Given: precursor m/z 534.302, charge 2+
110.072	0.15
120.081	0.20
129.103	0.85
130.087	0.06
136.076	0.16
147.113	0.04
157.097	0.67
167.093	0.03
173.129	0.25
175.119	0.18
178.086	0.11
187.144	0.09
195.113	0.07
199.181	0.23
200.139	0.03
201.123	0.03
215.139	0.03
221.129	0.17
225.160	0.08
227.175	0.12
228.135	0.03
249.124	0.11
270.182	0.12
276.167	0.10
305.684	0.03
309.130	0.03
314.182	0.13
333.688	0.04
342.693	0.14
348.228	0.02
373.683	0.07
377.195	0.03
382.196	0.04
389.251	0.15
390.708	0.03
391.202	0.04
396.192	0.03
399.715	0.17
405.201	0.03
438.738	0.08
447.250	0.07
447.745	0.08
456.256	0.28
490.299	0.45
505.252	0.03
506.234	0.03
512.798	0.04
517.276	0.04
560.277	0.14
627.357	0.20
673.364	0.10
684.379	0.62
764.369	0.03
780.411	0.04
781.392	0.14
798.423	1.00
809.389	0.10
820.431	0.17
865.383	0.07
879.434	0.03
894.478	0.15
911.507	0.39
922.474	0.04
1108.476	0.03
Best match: (+43.01)-ILNGHTLTR
Confidence in the match: 90%
Alternatives: nothing close
PTMs: carbamylation on the N-terminus; Chemical formula: C45H78N16O14; Theoretical neutral mass: 1066.5883 Da; Bonds covered: 8 of 8; Protein match: Mitochondrial proton/calcium exchanger protein (Letm1, Q9Z2I0); Protein positions: 184-192; Neutral mass: 1066.589 Da; Order taken from the database: none
Annotated peaks: y1+ = 175.119, y2+ = 276.167, y3+ = 389.251, y4+ = 490.299, y5+ = 627.357, y5++ = 314.182, y6+ = 684.379, y6++ = 342.693, y7+ = 798.423, y7++ = 399.715, y8+ = 911.507, y8++ = 456.256, b1+ = 157.097, b2+ = 270.182, b8++ = 447.250, y6-H2O++ = 333.688, y7-H2O+ = 780.411, y7-NH3+ = 781.392, y7-H2O++ = 390.708, y7-NH3++ = 391.202, y8-NH3+ = 894.478, y8-NH3++ = 447.745, a1+ = 129.103, TL-CO internal = 187.144, LN-CO internal = 200.139, TL internal = 215.139, LN internal = 228.135, NGH internal = 309.130, Imm-H = 110.072

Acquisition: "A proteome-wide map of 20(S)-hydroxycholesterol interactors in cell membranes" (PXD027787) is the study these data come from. Species sampled: Mus musculus. Experimental condition: strain: NIH3T3; material: cell lysate; extract: biotinylated 20(S)-hydroxycholesterol probe pulldown. Cleavage enzyme: trypsin. Fragmentation was carried out by HCD.